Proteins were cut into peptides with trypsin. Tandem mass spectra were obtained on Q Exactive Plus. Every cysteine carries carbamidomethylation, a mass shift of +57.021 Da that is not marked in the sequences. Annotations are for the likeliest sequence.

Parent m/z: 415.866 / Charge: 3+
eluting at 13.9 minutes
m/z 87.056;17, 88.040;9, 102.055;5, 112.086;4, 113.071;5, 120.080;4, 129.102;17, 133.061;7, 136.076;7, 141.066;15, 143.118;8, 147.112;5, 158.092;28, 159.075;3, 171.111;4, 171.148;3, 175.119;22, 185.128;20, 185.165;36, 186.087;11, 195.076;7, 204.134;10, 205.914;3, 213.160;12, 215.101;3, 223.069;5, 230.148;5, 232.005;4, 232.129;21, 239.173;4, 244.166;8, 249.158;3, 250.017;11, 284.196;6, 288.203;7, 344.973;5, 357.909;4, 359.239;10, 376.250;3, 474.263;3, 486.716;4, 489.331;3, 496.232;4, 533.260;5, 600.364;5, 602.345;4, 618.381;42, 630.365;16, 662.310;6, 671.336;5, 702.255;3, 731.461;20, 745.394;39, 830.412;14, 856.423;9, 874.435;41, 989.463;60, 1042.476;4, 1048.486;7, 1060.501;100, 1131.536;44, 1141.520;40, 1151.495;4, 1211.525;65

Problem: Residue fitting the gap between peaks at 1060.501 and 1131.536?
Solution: Measured gap 71.035 versus residue mass 71.037: a match to alanine (A).

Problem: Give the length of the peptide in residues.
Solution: Residue count: 11.

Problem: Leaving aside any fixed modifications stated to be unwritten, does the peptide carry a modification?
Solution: No, none.

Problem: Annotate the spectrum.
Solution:
y1 +R: 175.119
y2 +L: 288.203
y3 +A: 359.239
y4 +D: 474.263
y5 +R: 630.365
y6 +D: 745.394
y7 +E: 874.435
y8 +D: 989.463
y9 +A: 1060.501
y10 +A: 1131.536
b2 +NA: 186.087
y7-H2O: 856.423
a1: 87.056
a2: 158.092
AL internal: 185.128
immonium D: 88.040
immonium E: 102.055
immonium R-NH3: 112.086

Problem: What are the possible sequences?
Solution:
  NAADEDRDALR (99%)

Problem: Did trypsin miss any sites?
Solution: Missed cleavage count: 1; located after R7.

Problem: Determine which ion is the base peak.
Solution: Ion y9 is the peak at m/z 1060.501: the last 9 residues (ADEDRDALR), charge 1+.

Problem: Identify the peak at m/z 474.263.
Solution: m/z 474.263 is assigned as y4, that is, the last 4 residues (DALR), charge 1+.

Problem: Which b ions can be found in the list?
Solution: b2.